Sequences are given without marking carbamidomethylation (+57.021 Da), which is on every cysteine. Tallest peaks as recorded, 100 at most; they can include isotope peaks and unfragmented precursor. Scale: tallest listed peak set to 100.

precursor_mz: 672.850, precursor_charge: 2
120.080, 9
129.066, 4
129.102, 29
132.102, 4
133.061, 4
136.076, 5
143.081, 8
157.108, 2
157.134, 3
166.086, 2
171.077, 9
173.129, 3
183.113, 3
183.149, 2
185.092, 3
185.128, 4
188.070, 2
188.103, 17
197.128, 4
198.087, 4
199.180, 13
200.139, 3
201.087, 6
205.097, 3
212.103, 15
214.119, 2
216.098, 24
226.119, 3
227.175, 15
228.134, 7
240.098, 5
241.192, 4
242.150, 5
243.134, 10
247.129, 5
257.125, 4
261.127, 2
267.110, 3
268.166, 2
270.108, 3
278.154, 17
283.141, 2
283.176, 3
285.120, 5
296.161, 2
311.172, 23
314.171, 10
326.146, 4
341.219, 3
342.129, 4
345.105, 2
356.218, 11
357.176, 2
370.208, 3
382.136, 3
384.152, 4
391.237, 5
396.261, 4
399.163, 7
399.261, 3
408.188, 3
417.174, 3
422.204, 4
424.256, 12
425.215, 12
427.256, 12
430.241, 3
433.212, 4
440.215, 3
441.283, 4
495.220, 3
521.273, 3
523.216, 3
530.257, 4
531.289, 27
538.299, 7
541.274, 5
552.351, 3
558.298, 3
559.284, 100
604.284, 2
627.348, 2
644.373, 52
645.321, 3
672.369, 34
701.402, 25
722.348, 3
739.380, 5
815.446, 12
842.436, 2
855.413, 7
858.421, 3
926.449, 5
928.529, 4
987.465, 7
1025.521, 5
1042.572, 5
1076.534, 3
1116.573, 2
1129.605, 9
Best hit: NTSNINPNVIKM
Match confidence: 0.99
Calculated monoisotopic mass: 1343.6867 Da; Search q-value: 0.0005; Source protein: alanine transaminase (C32F10.8, O01685); Species: Caenorhabditis elegans; Observed mass: 1343.685 Da
Assigned peaks: 188.10 a2 | 198.09 b2-H2O | 216.10 b2 | 261.13 y2-NH3 | 278.15 y2 | 285.12 b3-H2O | 391.24 y3 | 399.16 b4-H2O | 417.17 b4 | 530.26 b5 | 701.40 y6 | 815.45 y7 | 928.53 y8 | 1042.57 y9 | 1129.61 y10

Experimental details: The specimen is from Caenorhabditis elegans. Conditions of this sample: strain: syp-4::ha(ie29); gfp::cosa-1(meIs8); genotype: HA-tagged SYP-4, GFP-tagged COSA-1; material: meiotic nuclei from germline; time: young adult (48 hours after L1); medium: peptone-enriched nematode growth medium with E. coli OP50; treatment: bait: anti-HA antibody (SYP-4::HA); extract: anti-HA immunoprecipitation, in-gel digestion. The sample was digested using chymotrypsin.